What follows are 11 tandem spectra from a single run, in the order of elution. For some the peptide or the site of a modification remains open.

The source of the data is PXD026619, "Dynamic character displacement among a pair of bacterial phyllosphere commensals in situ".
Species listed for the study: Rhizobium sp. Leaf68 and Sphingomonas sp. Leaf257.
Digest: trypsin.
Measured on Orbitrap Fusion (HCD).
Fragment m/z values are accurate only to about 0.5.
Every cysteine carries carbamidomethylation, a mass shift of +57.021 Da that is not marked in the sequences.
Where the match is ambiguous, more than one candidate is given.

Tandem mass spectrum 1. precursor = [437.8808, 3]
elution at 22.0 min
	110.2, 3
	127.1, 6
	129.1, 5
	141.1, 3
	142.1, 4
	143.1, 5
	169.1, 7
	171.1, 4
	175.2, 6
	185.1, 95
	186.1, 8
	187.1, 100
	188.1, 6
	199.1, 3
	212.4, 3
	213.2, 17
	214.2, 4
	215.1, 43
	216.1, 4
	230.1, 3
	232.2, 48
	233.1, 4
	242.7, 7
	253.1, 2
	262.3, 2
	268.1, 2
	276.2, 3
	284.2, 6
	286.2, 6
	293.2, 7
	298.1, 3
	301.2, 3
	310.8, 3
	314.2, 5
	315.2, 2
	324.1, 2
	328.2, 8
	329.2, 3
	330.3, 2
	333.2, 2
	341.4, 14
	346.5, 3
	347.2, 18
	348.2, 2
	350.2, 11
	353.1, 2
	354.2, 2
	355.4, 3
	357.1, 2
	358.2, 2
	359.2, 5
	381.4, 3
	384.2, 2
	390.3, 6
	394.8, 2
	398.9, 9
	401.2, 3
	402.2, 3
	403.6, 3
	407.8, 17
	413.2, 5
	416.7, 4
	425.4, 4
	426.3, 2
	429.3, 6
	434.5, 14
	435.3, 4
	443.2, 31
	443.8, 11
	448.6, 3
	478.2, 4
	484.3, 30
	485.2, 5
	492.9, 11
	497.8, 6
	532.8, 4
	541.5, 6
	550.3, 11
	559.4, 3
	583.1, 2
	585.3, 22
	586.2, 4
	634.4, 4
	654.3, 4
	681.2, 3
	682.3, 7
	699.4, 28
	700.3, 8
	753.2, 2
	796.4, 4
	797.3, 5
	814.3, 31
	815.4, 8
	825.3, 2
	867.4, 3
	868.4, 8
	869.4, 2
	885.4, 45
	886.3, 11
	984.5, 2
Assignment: LVDVAN(+0.98)NTHDGR (prob. 85%)
Fragment ions:
175.2: y1
185.1: a2
213.2: b2
215.1: y2-NH3
232.2: y2
328.2: b3
341.4: y6-H2O^2
347.2: y3
350.2: y6^2
398.9: y7-H2O^2
407.8: y7^2
443.2: y8^2
484.3: y4
485.2: y4 isotope
492.9: y9^2
550.3: y10^2
585.3: y5
586.2: y5 isotope
699.4: y6
700.3: y6 isotope
814.3: y7
815.4: y7 isotope
868.4: y8-NH3
869.4: y8-NH3 isotope
885.4: y8
886.3: y8 isotope
984.5: y9

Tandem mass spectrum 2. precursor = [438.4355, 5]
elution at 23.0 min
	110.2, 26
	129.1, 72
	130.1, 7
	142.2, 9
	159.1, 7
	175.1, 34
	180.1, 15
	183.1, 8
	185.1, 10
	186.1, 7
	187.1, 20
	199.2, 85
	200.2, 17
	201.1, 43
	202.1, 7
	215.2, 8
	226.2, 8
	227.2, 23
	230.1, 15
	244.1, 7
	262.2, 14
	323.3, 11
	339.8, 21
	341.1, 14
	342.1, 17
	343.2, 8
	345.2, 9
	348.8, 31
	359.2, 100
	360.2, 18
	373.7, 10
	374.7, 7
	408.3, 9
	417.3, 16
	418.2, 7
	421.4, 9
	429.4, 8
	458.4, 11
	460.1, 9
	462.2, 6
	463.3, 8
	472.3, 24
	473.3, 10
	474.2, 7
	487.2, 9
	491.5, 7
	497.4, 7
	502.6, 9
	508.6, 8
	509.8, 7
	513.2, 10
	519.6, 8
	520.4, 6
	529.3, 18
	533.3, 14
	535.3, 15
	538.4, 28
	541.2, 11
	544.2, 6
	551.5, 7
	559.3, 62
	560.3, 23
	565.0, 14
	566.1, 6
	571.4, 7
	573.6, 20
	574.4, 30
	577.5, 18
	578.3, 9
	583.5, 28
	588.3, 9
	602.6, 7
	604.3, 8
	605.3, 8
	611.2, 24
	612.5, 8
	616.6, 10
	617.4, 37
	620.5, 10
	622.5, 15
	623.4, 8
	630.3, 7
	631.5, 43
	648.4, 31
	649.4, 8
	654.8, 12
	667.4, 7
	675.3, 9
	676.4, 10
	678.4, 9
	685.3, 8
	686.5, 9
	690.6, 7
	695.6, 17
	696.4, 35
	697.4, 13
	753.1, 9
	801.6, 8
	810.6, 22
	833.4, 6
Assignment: ILLTKN(+0.98)DKDAGGQHHSIPSR (prob. 95%)
Fragment ions:
175.1: y1
199.2: a2
227.2: b2
244.1: y2-H2O
262.2: y2
342.1: y3-NH3
348.8: y6^2
359.2: y3
360.2: y3 isotope
417.3: y7^2
472.3: y4
473.3: y4 isotope
538.4: y10^2
559.3: y5
560.3: y5 isotope
617.4: y17^3
631.5: y12^2
667.4: b6-NH3
678.4: b13^2 or y6-H2O
695.6: y13^2
696.4: y6
697.4: y6 isotope
753.1: y14^2
810.6: y15^2
833.4: y7

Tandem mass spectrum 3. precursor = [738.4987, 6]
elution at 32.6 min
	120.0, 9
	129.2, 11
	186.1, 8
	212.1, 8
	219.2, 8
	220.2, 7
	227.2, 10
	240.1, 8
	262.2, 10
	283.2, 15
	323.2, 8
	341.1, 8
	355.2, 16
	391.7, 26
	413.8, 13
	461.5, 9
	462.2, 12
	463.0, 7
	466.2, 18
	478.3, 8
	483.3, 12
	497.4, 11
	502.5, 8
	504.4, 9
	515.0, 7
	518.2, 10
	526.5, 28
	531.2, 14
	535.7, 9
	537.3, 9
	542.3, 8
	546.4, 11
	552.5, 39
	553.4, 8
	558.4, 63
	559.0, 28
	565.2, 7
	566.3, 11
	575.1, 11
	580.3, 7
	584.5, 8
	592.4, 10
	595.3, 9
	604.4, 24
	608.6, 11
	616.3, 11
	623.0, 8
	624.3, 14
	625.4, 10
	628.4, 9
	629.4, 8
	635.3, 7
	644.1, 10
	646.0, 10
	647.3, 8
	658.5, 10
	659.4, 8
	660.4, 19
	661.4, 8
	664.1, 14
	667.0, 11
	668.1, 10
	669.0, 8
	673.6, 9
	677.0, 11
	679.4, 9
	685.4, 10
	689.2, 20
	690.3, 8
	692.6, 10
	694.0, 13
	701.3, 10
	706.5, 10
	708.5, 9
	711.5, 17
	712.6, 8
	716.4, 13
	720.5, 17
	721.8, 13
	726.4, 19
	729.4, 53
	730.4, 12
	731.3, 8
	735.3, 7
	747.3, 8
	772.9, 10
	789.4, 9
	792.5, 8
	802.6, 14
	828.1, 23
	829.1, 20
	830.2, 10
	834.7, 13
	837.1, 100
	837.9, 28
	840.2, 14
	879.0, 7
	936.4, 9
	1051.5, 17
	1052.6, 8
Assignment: MNERPTPPQPEQQQDMPGQTEAM(+15.99)DPRPDHGEHSYVGHGK as its M+1 isotope (prob. 55%) / MNERPTPPQPEQQQDM(+15.99)PGQTEAMDPRPDHGEHSYVGHGK as its M+1 isotope (prob. 40%)
The site of the modification is ambiguous.
Fragment ions (first sequence):
129.2: y1-H2O
186.1: y2-H2O
323.2: y3-H2O
341.1: y3
413.8: b7^2
497.4: y5
526.5: b9^2
531.2: b4
628.4: b5
660.4: y6
661.4: y6 isotope
729.4: b6
730.4: b6 isotope
747.3: y7
837.1: y15^2
1051.5: b9
1052.6: b9 isotope

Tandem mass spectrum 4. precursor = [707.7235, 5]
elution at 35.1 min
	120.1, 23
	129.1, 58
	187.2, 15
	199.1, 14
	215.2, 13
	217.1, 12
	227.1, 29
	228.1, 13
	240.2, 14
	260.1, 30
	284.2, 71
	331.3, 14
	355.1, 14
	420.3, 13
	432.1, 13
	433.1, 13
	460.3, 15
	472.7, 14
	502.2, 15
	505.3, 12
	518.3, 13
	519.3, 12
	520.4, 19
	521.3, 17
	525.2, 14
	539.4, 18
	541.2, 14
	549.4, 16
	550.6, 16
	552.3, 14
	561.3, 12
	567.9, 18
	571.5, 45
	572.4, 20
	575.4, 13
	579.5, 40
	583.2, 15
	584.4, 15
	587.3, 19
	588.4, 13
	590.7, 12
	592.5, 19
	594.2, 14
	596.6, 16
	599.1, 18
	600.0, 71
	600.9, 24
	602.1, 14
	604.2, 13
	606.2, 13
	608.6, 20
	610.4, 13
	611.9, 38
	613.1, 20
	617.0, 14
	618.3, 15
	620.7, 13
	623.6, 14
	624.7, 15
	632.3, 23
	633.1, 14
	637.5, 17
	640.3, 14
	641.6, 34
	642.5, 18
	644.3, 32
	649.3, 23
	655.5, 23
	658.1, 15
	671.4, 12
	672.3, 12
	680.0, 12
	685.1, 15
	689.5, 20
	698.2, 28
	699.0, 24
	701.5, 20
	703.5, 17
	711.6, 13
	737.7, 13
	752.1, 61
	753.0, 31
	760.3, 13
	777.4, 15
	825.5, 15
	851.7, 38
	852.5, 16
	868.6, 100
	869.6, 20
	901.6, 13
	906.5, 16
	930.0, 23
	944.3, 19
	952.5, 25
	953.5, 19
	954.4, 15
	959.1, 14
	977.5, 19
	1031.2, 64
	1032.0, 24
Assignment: SGDAANAAPKNEATDHNAPPMPEGAAAAEQESGTQK as its M+1 isotope (prob. 90%)
Fragment ions:
129.1: y1-H2O
260.1: b3
331.3: b4
520.4: y5
579.5: b18^3
587.3: b7
611.9: b19^3
644.3: b20^3
649.3: y6
777.4: y7
851.7: y17^2
868.6: b18^2
906.5: y8
977.5: y9
1031.2: b21^2

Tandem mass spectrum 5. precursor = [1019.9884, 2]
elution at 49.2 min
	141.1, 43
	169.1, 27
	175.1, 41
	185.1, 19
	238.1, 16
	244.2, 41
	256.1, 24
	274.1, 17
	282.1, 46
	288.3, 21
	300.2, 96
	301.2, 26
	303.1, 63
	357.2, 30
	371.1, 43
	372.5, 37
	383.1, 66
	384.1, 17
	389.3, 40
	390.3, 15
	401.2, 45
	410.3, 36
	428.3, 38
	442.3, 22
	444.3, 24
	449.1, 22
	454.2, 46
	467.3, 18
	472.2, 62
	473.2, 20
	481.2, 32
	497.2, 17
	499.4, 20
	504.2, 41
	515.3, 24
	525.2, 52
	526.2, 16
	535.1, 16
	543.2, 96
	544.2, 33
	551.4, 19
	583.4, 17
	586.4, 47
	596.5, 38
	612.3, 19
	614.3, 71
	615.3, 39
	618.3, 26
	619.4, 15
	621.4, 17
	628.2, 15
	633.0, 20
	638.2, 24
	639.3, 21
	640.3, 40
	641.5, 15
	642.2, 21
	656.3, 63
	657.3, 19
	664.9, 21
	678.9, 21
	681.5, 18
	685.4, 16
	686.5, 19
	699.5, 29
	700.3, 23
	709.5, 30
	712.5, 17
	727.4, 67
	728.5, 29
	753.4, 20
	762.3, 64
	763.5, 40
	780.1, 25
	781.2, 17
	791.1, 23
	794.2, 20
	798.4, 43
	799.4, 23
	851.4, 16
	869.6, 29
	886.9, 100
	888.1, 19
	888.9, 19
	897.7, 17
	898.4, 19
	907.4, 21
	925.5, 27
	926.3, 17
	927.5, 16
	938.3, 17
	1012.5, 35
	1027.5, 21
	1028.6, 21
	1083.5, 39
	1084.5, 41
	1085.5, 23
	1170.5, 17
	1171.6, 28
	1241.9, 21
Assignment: APSDTAALAASGTYGSNN(+0.98)TIR (prob. 90%) / APSDTAALAASGTYGSN(+0.98)NTIR (prob. 5%)
The site of the modification is ambiguous.
Fragment ions (first sequence):
141.1: a2
169.1: b2
175.1: y1
238.1: b3-H2O
256.1: b3
288.3: y2
371.1: b4
389.3: y3
454.2: b5-H2O
472.2: b5
473.2: b5 isotope
504.2: y4
515.3: a6
525.2: b6-H2O
526.2: b6-H2O isotope
543.2: b6
544.2: b6 isotope
614.3: b7
618.3: y5
621.4: y12^2
727.4: b8
728.5: b8 isotope
762.3: y7
763.5: y7 isotope
798.4: b9
799.4: b9 isotope
851.4: b10-H2O
869.6: b10
907.4: y8-H2O
925.5: y8
926.3: y8 isotope
1083.5: y10
1170.5: y11

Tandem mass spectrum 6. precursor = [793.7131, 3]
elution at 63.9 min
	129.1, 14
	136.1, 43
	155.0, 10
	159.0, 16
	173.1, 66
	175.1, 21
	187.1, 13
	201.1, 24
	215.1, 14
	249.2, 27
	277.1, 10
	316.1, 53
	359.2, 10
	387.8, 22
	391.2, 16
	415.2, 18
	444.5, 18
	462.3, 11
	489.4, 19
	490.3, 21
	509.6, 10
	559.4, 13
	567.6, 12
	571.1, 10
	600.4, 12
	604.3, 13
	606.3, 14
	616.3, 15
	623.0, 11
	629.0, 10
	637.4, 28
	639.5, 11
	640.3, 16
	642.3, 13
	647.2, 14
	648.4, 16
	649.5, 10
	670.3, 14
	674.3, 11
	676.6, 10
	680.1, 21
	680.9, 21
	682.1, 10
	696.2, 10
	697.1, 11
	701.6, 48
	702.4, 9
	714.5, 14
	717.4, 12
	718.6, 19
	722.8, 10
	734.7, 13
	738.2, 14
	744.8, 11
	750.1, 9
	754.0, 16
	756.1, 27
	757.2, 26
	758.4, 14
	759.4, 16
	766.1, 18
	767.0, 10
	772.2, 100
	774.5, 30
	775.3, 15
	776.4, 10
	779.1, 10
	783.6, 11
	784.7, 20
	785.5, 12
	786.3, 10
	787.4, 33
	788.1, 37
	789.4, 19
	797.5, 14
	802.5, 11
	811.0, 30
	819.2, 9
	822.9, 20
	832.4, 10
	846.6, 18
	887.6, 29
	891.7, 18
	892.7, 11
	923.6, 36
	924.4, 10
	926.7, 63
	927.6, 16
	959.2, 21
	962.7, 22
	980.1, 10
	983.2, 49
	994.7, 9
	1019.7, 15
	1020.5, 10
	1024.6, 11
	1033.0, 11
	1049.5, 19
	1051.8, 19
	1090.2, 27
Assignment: LYNAAHDQGM(+15.99)KDMLHFMIAR as its M+1 isotope (prob. 90%) / LYNAAHDQGMKDM(+15.99)LHFMIAR as its M+1 isotope (prob. 5%)
The site of the modification is ambiguous.
Fragment ions (first sequence):
136.1: immonium Y
175.1: y1
249.2: a2
277.1: b2
359.2: y3
391.2: b3
462.3: b4
490.3: y4
559.4: b10^2
637.4: y5
670.3: b6
701.6: y18^3
774.5: y6
775.3: y6 isotope
787.4: precursor-H2O^3
797.5: y13^2
887.6: y7
923.6: y15^2
959.2: y16^2
994.7: y17^2
1051.8: y18^2

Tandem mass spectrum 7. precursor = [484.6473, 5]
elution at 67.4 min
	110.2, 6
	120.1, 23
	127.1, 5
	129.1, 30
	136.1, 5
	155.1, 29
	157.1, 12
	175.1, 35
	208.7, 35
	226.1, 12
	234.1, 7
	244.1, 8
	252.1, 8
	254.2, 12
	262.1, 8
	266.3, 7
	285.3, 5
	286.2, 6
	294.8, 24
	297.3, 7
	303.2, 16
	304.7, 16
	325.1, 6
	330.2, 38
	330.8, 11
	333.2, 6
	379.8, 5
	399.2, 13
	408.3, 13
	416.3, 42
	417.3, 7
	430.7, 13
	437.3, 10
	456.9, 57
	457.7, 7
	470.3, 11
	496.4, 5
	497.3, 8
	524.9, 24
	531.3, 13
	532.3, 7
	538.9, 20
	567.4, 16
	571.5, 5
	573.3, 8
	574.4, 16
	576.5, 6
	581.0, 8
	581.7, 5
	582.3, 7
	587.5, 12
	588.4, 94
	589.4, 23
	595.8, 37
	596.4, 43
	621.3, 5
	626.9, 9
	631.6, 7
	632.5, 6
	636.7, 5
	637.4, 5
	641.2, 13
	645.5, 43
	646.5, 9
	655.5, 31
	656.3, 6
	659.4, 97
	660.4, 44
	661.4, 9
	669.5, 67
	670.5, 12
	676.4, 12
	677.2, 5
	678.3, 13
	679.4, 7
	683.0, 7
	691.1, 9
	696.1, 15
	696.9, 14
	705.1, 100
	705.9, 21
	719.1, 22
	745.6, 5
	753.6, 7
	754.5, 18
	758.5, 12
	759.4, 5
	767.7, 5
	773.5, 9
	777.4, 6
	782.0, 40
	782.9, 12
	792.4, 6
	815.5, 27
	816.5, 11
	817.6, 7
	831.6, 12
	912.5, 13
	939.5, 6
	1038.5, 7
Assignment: VGYRWN(+0.98)NFHNFAPGVAGDLKR (prob. 70%) / VGYRWNN(+0.98)FHNFAPGVAGDLKR (prob. 20%) / VGYRWNNFHN(+0.98)FAPGVAGDLKR (prob. 5%)
The site of the modification is ambiguous.
Fragment ions (first sequence):
110.2: immonium H
120.1: immonium F
129.1: a2
136.1: immonium Y
157.1: b2
175.1: y1
208.7: y3^2
266.3: y4^2
285.3: y2-H2O
286.2: y2-NH3
294.8: y5^2
303.2: y2
330.2: y6^2
379.8: y7^2
408.3: y8^2
416.3: y3
417.3: y3 isotope
456.9: y9^2
531.3: y4
588.4: y5
589.4: y5 isotope
645.5: b10^2
659.4: y6
660.4: y6 isotope
719.1: b11^2
754.5: b12^2
758.5: y7
777.4: b6
815.5: y8
816.5: y8 isotope
831.6: b14^2
912.5: y9
1038.5: b8

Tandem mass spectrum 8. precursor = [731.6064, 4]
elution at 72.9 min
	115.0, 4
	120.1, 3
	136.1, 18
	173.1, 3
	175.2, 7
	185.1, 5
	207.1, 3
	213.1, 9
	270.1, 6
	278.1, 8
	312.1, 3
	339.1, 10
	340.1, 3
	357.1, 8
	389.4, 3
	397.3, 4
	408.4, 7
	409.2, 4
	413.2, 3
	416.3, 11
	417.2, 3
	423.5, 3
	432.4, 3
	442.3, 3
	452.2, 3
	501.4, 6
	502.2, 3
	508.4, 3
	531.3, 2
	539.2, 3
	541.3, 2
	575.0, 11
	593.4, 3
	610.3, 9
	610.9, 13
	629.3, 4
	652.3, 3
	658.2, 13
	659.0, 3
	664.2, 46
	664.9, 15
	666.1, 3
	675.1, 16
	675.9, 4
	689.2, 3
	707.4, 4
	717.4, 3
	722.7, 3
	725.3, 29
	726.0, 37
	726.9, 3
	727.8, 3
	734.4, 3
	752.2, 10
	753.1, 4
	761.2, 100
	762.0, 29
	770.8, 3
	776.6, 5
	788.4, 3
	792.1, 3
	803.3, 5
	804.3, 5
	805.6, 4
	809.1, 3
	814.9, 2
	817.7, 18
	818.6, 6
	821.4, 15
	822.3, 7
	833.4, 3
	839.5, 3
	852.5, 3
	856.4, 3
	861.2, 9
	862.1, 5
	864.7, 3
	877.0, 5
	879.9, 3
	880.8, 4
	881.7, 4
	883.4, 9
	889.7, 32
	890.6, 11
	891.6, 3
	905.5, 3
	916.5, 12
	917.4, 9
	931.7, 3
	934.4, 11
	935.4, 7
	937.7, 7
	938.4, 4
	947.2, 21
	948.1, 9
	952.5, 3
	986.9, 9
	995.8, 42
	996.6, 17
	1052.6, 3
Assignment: (+43.01)-AYMTSHSIPDGSIATEAFGEQRDKLR (prob. 85%)
Fragment ions:
115.0: b1
120.1: immonium F
136.1: immonium Y
175.2: y1
278.1: b2
416.3: y3
417.2: y3 isotope
531.3: y4
575.0: y9^2
610.3: y10^2
664.2: y18^3
675.1: y11^2
734.4: b6
761.2: y13^2
803.3: b7-H2O
817.7: y14^2
821.4: b7
822.3: b7 isotope
861.2: y15^2
889.7: y16^2
916.5: b8-H2O
934.4: b8
935.4: b8 isotope
947.2: y17^2
995.8: y18^2

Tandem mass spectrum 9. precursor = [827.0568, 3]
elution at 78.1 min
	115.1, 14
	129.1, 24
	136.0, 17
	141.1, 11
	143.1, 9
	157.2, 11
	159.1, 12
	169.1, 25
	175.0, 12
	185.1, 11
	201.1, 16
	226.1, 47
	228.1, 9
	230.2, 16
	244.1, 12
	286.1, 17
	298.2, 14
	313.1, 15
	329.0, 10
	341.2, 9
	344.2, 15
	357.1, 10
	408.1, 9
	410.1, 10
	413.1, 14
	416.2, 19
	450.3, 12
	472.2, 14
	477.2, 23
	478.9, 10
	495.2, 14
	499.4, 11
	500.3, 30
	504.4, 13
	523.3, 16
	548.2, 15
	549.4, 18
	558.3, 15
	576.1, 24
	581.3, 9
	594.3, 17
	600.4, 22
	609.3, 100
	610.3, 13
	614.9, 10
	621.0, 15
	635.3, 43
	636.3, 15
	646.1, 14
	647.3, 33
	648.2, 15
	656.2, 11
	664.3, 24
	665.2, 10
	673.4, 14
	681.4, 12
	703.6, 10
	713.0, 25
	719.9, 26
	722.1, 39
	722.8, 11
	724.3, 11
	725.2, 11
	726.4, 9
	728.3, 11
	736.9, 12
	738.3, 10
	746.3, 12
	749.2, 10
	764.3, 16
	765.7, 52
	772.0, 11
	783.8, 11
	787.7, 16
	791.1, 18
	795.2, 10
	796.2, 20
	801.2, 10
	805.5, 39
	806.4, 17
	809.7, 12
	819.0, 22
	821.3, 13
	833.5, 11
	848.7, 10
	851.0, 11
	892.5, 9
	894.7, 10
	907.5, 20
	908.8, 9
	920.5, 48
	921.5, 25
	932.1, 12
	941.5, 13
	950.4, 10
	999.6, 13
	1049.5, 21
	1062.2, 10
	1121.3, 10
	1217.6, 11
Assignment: VSYEDVAWSPQPAEN(+0.98)GIGQQFR (prob. 90%)
Fragment ions:
136.0: immonium Y
157.2: y1-H2O
169.1: b2-H2O
175.0: y1
226.1: y3^2
450.3: y3
594.3: b5
609.3: y11^2
635.3: y5
636.3: y5 isotope
673.4: y12^2
722.1: y13^2
746.3: b7-H2O
764.3: b7
765.7: y14^2
805.5: y7
806.4: y7 isotope
821.3: precursor-H2O^3
920.5: y8
921.5: y8 isotope
950.4: b8
1049.5: y9
1217.6: y11

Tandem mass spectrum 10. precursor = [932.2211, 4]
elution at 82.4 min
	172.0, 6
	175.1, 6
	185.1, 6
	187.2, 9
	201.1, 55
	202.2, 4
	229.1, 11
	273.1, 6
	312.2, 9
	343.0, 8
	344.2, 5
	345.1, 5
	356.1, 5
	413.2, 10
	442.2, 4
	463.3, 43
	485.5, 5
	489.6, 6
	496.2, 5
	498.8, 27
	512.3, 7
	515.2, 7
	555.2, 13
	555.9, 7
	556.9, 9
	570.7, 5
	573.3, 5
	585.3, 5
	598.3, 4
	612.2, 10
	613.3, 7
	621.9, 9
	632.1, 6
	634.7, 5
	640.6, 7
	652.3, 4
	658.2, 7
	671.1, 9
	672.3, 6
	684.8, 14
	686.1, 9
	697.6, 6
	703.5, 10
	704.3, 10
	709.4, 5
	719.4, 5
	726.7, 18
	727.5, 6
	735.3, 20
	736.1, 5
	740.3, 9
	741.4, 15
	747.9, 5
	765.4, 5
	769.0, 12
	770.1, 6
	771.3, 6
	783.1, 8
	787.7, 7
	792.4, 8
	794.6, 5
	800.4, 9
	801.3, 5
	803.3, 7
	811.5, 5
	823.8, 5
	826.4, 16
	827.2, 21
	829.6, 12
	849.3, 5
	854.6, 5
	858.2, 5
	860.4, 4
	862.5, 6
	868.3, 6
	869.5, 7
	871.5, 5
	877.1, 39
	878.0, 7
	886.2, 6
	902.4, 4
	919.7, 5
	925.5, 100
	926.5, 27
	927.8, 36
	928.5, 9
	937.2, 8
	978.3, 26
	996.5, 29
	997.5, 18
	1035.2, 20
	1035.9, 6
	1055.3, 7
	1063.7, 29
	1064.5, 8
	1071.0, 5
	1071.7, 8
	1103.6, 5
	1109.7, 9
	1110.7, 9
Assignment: DLNGDGDLLDRTTTIGNTTTN(+0.98)GGVTLLAPSQTVTHR (prob. 98%)
Fragment ions:
175.1: y1
201.1: a2
229.1: b2
312.2: y2
343.0: b3
413.2: y3
463.3: y8^2
498.8: y9^2
512.3: y4
515.2: b5
555.2: b6-NH3
741.4: y6
769.0: y15^2
800.4: b8
801.3: b8 isotope
829.6: b16^2
877.1: y17^2
925.5: y8
926.5: y8 isotope
937.2: b18^2
978.3: y19^2
996.5: y9
997.5: y9 isotope
1035.2: y20^2
1063.7: y21^2
1109.7: y10 or y32^3

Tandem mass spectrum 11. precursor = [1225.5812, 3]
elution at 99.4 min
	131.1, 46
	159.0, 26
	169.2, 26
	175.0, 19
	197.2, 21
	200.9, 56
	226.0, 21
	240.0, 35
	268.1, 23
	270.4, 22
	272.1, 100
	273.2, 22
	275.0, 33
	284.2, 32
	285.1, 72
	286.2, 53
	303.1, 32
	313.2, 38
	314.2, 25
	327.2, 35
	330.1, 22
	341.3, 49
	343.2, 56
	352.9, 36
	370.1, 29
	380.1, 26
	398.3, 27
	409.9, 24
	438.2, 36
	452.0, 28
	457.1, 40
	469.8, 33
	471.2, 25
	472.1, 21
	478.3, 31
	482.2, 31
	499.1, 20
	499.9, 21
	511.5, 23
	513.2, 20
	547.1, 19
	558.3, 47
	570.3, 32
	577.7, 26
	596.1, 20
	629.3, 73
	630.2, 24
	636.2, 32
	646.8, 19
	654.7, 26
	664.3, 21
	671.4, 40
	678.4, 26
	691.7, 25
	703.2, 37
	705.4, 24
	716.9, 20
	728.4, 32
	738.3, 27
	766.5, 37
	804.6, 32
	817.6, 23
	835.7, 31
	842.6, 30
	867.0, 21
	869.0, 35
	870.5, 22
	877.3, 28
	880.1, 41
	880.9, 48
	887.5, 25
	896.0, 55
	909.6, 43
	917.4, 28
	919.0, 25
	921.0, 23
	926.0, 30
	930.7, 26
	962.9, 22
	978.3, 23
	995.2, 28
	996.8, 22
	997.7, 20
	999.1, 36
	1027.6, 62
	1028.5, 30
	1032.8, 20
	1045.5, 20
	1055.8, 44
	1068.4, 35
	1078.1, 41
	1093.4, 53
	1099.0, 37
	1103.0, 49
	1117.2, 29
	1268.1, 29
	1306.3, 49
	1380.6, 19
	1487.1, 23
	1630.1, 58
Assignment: SAIGSPVATIQMEDYDKCDAIFSFGQNVATNAPR as its M+1 isotope (prob. 85%)
Fragment ions:
131.1: a2
159.0: b2
175.0: y1
272.1: y2 or b3
343.2: y3
398.3: b5-H2O
558.3: y5
629.3: y6
630.2: y6 isotope
728.4: y7
842.6: y8
1027.6: y10
1028.5: y10 isotope
1055.8: y19^2
1630.1: y29^2